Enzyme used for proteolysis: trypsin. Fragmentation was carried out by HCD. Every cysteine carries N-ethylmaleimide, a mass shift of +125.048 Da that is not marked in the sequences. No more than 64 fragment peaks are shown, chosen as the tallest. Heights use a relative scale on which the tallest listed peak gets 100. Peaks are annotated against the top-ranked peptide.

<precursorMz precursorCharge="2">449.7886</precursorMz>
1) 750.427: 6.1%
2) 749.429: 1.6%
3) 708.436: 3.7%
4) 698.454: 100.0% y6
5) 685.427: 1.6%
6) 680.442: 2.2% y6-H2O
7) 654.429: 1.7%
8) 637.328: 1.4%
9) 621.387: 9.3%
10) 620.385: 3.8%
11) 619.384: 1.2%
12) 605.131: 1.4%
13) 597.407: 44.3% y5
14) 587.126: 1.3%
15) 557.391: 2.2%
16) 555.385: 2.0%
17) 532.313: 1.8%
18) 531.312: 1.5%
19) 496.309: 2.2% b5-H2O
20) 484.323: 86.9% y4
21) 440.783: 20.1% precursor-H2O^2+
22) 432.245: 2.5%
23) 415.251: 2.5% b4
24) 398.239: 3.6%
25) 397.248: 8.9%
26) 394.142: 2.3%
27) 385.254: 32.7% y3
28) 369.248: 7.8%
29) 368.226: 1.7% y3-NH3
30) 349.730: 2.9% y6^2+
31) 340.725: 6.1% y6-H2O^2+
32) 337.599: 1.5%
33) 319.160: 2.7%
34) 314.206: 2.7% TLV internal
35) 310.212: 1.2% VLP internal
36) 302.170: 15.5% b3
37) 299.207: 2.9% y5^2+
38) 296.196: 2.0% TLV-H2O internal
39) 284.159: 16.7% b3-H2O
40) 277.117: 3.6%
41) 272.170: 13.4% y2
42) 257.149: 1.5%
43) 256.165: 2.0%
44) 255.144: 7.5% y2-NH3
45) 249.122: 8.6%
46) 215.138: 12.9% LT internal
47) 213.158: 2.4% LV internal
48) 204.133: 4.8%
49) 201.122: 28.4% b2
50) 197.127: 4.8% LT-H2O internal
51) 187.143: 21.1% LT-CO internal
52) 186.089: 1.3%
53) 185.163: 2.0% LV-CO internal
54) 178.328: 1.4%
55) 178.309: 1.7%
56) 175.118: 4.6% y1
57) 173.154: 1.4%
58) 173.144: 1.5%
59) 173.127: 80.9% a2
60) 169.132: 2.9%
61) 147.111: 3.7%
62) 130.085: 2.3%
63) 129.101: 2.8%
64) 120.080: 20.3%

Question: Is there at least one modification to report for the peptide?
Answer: No, nothing to report.

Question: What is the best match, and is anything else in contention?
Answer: SLTLVLPR (confidence 0.99)